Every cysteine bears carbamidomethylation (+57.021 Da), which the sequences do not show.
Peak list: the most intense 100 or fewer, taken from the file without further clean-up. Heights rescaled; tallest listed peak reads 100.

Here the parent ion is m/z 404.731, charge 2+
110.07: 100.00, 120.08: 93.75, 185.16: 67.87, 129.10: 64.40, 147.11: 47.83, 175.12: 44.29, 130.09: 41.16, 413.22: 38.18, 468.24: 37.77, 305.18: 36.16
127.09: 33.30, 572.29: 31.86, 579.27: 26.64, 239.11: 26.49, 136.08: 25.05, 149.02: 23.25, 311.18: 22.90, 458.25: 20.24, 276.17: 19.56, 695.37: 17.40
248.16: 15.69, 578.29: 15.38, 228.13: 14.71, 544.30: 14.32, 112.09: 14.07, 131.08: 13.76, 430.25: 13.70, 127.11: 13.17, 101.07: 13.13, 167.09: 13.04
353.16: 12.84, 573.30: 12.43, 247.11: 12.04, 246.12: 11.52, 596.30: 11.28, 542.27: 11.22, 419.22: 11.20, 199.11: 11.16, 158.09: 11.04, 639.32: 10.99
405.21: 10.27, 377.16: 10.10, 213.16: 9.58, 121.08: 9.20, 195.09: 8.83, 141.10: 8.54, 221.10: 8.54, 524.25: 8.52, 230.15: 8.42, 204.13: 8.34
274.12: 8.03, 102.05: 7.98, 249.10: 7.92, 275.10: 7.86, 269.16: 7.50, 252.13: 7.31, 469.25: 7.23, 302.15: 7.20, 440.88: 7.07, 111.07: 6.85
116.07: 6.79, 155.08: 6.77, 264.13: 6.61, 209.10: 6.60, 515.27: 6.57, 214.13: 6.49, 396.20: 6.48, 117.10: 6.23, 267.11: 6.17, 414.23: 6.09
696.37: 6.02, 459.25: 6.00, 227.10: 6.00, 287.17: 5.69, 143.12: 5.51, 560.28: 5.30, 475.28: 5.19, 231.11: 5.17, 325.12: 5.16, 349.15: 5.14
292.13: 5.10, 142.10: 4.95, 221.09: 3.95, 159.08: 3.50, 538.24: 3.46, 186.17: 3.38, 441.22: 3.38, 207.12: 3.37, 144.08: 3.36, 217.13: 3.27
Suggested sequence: IVQYGTK [99%]
PTMs: none
Molecular formula: C37H61N9O11
Calculated monoisotopic mass: 807.4491 Da
Order not shown by the fragments: none
Fragment matches: 147.11 y1, 248.16 y2, 305.18 y3, 468.24 y4, 596.30 y5, 695.37 y6, 213.16 b2, 129.10 y1-H2O, 130.09 y1-NH3, 230.15 y2-H2O, 287.17 y3-H2O, 578.29 y5-H2O, 579.27 y5-NH3, 185.16 a2, 349.15 int. QYG, 101.07 Q immonium, 136.08 Y immonium, 186.17 a2 M+1, 469.25 y4 M+1, 696.37 y6 M+1

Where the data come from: Derived from Rattus norvegicus. Sample details: method: nanoLC-MS/MS, data-dependent acquisition, label-free. Digested with trypsin.